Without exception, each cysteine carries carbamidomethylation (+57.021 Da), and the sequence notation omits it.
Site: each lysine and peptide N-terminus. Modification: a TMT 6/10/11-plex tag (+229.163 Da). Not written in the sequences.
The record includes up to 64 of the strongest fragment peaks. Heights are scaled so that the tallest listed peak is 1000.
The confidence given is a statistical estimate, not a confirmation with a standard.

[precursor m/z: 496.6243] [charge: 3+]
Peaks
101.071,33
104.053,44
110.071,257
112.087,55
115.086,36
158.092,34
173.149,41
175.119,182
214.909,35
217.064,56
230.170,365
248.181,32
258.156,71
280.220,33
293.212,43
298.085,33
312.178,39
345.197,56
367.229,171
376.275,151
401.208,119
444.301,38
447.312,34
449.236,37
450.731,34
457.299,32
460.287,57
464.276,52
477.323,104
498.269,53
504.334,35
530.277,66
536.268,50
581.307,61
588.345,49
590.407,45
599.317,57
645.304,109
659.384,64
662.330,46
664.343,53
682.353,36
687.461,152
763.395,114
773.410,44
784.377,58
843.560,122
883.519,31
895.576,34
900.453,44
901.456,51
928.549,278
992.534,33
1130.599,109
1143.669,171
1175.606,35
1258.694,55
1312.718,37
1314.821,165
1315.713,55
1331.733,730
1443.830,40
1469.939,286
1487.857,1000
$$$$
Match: DGQDRPLTK [99%]
Molecular formula: C58[13C]8H112N16[15N]2O20
Mass error: +0.1 ppm
Intensity explained: 39%
Cleavages seen: 7 of 8
From protein: Pleckstrin homology domain-containing family A member 5 (PLEKHA5, Q9HAU0)
Residues the ladder does not order: G2-Q3
Fragment annotation: y1 = 376.275 | y2 = 477.323 | y3 = 590.407 | y4 = 687.461 | y5 = 843.560 | y8 = 1143.669 | b1 = 345.197 | b3 = 530.277 | b4 = 645.304 | b5++ = 401.208 | b5-NH3 = 784.377 | p = 1487.857 | immonium Q = 101.071 | immonium R-NH3 = 112.087 | intact tag = 230.170

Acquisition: Organism of origin: Homo sapiens. The sample: material: esophageal biopsy; multiplexed: Barrett's esophagus, paired adjacent normal and non-Barrett's control biopsies. Proteins were cut into peptides with trypsin. The spectra were recorded on Q Exactive HF-X. Where isotope peaks gave a fragment's charge, it was converted to its singly charged m/z.